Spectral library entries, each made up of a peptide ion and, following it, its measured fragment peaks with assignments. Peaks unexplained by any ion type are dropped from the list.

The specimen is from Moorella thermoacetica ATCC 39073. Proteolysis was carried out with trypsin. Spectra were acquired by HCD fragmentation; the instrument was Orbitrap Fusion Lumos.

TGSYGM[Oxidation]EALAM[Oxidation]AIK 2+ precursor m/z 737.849
129.102	37	y1-H2O
130.086	21	y1-NH3
136.076	100	imm(Y)
147.113	44	y1
159.077	25	b2
228.098	23	b3-H2O
246.110	24	b3
549.307	32	y5
662.397	28	y6
733.429	36	y7
862.465	39	y8
1002.533	69	y10-CH4SO
1066.530	54	y10
Estimated confidence: 99%

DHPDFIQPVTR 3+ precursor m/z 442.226
120.081	45	imm(F)
175.119	30	y1
225.098	7	a2
233.092	7	b4 2+
236.648	9	y4 2+
253.093	31	b2
259.140	7	y2-NH3
276.167	9	y2
291.671	5	y5-H2O 2+
360.156	14	internal PDF
375.238	9	y3
455.264	5	y4-NH3
465.173	17	b4
472.288	100	y4
583.322	18	y5-NH3
584.244	18	a5
600.347	9	y5
612.242	53	b5
697.327	6	a6
725.327	15	b6
Estimated confidence: 99%

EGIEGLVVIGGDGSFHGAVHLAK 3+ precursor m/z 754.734
110.071	35	imm(H)
120.081	29	imm(F)
129.102	45	y1-H2O
130.087	27	y1-NH3
147.113	36	y1
187.072	35	b2
200.140	21	y2-H2O
201.124	26	y2-NH3
218.150	25	y2
228.134	25	internal IGG
270.182	36	internal GLV
282.143	19	b3-H2O
300.154	51	b3
468.210	36	b5-H2O
468.291	20	y4
562.302	19	y11 2+
648.337	33	y13 2+
676.839	69	y14 2+
695.420	31	y7
733.382	100	y15 2+
782.909	53	y16 2+
832.459	42	y17 2+
1121.593	19	b12-H2O
1295.649	26	y13
1352.672	56	y14
1465.752	32	y15
Estimated confidence: 99%

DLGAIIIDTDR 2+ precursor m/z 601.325
158.093	7	y1-NH3
175.119	35	y1
199.181	8	internal II-CO
201.124	67	a2
227.176	6	internal II
229.119	30	b2
242.150	10	internal LGA
286.140	65	b3
329.183	9	a4
357.177	47	b4
391.194	25	y3
470.264	14	b5
506.221	23	y4
619.305	52	y5
732.390	100	y6
845.475	71	y7
916.505	15	y8
973.530	64	y9
Estimated confidence: 99%